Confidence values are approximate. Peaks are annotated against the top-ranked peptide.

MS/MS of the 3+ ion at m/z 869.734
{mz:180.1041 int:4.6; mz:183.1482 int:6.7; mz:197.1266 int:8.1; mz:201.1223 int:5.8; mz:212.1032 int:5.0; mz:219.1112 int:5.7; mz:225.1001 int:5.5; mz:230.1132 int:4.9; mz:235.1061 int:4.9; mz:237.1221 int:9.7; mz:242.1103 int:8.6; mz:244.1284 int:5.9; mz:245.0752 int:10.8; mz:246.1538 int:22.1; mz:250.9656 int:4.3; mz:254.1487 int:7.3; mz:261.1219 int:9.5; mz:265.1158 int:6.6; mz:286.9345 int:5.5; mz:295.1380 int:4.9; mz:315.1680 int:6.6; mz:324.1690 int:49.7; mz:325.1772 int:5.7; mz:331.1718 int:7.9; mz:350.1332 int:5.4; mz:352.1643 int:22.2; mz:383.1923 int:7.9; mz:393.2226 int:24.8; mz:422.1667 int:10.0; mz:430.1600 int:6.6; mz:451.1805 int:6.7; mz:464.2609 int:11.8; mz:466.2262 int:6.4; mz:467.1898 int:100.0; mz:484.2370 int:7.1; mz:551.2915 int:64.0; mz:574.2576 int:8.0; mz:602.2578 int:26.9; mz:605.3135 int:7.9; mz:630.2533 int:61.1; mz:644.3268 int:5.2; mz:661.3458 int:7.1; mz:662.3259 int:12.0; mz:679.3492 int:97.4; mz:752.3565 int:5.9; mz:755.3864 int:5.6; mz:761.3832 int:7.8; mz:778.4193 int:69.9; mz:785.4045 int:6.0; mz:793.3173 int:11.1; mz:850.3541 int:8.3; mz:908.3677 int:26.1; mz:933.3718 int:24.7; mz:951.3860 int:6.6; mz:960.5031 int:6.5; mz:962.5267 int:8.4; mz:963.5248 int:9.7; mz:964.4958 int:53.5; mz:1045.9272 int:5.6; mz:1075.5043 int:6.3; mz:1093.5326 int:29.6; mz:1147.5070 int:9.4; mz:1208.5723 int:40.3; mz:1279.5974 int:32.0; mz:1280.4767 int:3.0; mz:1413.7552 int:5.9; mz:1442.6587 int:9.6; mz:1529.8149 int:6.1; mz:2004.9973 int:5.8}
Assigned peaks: 246.15: y2 +AR | 393.22: y3 +F | 464.26: y4 +A | 551.29: y5 +S | 679.35: y6 +Q | 778.42: y7 +V | 964.50: y8 +W | 1093.53: y9 +E | 1208.57: y10 +D | 1279.60: y11 +A | 1442.66: y12 +Y | 352.16: b2 +(cam)-FF | 467.19: b3 +D | 630.25: b4 +Y | 793.32: b5 +Y | 951.39: b7 +GT | 661.35: y6-H2O | 662.33: y6-NH3 | 331.17: y6-H2O²⁺ | 761.38: y7-NH3 | 933.37: b7-H2O | 1147.51: b9-H2O | 324.17: a2 | 602.26: a4 | 219.11: int. AF | 235.11: int. YA | 237.12: int. TY-CO | 245.08: int. DE | 265.12: int. TY | 350.13: int. YAD | 451.18: int. TYAD
Matches:
1) (cam)-FFDYYGTLTYADEWVQSAFAR [70%]
Neutral mass: 2606.180 Da

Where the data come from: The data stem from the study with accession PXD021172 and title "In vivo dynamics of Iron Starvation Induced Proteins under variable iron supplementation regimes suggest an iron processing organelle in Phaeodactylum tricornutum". Biological source: Phaeodactylum tricornutum. The sample: material: cells. Enzymatic digestion was performed using trypsin. These spectra were measured on Q Exactive Plus.